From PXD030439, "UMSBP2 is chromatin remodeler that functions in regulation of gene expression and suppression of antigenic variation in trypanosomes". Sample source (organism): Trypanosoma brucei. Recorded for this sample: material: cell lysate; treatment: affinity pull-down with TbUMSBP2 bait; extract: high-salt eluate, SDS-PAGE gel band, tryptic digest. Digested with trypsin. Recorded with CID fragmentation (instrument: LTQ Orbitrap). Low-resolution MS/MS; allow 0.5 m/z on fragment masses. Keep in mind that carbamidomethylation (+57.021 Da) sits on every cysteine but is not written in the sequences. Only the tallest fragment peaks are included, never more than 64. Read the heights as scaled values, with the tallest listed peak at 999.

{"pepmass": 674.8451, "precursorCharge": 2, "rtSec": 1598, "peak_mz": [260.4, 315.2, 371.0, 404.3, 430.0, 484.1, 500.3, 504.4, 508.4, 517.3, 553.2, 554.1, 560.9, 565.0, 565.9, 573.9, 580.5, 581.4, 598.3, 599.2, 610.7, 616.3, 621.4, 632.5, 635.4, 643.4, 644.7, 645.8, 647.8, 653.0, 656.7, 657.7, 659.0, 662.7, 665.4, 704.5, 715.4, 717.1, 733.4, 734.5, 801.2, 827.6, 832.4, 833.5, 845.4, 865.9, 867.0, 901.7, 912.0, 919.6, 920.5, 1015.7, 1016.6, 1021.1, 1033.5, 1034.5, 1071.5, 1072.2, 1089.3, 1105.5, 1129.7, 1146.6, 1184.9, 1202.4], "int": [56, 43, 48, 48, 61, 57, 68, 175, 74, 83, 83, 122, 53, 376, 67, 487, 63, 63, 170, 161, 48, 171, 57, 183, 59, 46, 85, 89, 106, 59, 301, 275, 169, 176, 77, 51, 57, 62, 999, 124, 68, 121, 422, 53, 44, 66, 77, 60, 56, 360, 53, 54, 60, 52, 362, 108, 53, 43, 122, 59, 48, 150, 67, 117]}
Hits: {"AMLNSVTQEDLK": "high, 99%"}
Modified residues: none; Molecular formula: C56H97N15O21S; Error: +3.9 ppm; Protein: ATP-dependent 6-phosphofructokinase (pfk, O15648); Taxon: Trypanosoma brucei; Observed mass: 1347.676 Da; Residues whose order the peaks leave open: A1-M2, E9-D10
Peak labels:
260.4: y2
430.0: b4
500.3: b5-NH3
504.4: y4
517.3: b5
565.0: y10-H2O++
573.9: y10++
598.3: b6-H2O
616.3: b6
632.5: y5
715.4: y6-H2O
733.4: y6
734.5: y6 13C
832.4: y7
833.5: y7 13C
845.4: b8
919.6: y8
920.5: y8 13C
1016.6: y9-NH3
1033.5: y9
1034.5: y9 13C
1071.5: b10-H2O
1089.3: b10
1129.7: y10-NH3
1146.6: y10
1202.4: b11